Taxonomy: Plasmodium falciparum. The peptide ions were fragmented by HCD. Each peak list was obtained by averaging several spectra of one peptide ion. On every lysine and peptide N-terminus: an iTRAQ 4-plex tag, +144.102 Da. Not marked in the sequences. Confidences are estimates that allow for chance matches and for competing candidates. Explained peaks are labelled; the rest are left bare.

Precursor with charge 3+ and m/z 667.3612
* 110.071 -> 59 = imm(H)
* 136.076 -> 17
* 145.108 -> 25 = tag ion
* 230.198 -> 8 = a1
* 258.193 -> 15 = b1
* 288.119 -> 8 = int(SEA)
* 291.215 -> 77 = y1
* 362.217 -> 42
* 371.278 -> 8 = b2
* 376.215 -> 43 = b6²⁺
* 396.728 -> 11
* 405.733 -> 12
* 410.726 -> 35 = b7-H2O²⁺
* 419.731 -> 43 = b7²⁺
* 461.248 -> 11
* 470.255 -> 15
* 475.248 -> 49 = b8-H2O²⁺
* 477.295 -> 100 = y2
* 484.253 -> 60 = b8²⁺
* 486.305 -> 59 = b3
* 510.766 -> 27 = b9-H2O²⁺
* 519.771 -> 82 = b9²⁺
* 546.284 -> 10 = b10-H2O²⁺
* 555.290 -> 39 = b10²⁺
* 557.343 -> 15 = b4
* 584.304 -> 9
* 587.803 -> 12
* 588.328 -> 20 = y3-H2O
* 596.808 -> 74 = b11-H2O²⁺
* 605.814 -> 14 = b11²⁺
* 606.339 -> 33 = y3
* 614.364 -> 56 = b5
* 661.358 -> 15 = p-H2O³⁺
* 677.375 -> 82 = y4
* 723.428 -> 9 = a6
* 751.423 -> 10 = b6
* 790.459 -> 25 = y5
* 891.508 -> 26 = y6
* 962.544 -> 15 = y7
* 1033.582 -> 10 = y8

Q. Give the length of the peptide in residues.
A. 16 residues in total.

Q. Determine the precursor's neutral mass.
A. The m/z less the proton mass (1.00728), all multiplied by 3, is 1999.062 Da.

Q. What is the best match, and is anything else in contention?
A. LIDAGHSEAATIAEWK (99%)

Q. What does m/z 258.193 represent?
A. Assignment for m/z 258.193: b1, i.e. the first residue (L), charge 1+.

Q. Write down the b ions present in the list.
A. b1, b2, b3, b4, b5, b6, b7, b8, b9, b10 and b11.

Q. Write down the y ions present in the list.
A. y1, y2, y3, y4, y5, y6, y7 and y8.